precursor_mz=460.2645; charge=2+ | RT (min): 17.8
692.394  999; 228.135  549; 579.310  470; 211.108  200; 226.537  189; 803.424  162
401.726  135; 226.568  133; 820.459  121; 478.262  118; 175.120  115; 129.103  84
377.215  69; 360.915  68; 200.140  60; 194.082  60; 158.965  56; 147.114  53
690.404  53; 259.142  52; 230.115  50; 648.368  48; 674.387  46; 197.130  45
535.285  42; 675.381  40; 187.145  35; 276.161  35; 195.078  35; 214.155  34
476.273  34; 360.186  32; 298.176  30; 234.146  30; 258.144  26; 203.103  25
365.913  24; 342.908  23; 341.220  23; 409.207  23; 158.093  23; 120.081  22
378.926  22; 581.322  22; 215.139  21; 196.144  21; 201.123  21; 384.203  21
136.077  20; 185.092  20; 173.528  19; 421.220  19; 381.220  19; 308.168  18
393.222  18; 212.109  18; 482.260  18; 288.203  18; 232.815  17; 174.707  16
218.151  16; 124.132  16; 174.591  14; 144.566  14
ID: VQITTTTR (99%)
Chemical formula: C38H70N12O14 | Calculated mass: 918.5134 Da | Mass error: +1.1 ppm | Bond coverage: 6 of 7 | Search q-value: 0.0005 | Termini: one end was not made by the enzyme
Explained peaks: 692.394 y6, 228.135 b2, 579.310 y5, 211.108 b2-NH3, 803.424 y7-NH3, 401.726 y7-H2O^2, 820.459 y7, 478.262 y4, 175.120 y1, 377.215 y3, 200.140 a2, 259.142 y2-NH3, 674.387 y6-H2O, 197.130 internal-IT-H2O, 187.145 internal-IT-CO, 360.186 y3-NH3, 203.103 internal-TT, 341.220 b3, 158.093 y1-NH3, 215.139 internal-IT, 185.092 internal-TT-H2O

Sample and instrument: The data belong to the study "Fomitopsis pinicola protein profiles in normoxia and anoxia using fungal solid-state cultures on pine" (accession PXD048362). Organism of origin: Fomitopsis pinicola. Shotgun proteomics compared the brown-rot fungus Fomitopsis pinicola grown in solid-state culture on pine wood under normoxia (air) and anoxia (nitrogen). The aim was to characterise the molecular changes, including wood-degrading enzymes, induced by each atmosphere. Proteolytic enzyme: trypsin. Instrument: Orbitrap Exploris 480.